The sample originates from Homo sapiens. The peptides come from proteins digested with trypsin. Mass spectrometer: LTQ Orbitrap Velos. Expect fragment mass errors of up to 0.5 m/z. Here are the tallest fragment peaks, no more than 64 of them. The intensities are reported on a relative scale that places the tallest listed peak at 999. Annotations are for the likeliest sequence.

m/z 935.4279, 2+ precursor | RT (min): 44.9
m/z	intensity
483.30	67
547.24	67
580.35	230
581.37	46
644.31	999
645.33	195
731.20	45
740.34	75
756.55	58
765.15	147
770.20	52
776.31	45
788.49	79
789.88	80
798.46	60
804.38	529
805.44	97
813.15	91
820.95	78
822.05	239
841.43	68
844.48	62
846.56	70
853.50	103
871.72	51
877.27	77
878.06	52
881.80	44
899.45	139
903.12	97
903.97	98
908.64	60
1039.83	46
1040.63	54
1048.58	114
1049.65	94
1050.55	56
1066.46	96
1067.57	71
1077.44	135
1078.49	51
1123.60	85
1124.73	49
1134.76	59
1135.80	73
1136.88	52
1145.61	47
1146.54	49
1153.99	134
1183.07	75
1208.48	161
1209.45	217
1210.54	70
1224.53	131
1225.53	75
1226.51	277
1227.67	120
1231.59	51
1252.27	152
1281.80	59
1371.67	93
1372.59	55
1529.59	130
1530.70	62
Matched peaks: 547.24: y(5); 644.31: y(6); 645.33: y(6) 13C; 776.31: b(7)-NH3; 804.38: y(7); 805.44: y(7) 13C; 822.05: y(14)++; 899.45: y(8)-H2O; 1048.58: b(9)-H2O; 1049.65: b(9)-H2O 13C; 1066.46: b(9); 1067.57: b(9) 13C; 1077.44: y(9); 1078.49: y(9) 13C; 1208.48: b(10)-H2O; 1209.45: b(10)-NH3; 1210.54: b(10)-NH3 13C; 1224.53: y(10); 1225.53: y(10) 13C; 1226.51: b(10); 1227.67: b(10) 13C; 1371.67: y(11); 1372.59: y(11) 13C; 1529.59: y(13); 1530.70: y(13) 13C
Candidate: NLIGTFM[+15.9949]C[+57.0215]IC[+57.0215]PPGM[+15.9949]AR
Certainty: almost certain
Chemical formula: C78H128N22O23S4 | Theoretical neutral mass: 1868.8406 Da | Precursor error: +0.4 ppm | Bonds covered: 8 of 15 | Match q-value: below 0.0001 | From protein: Fibrillin-2 (FBN2, P35556) | Protein's organism: Homo sapiens | Neutral mass: 1868.841 Da | Order not fixed by the main ion series: N1-L2, G4-T5, C8-I9, P12-R16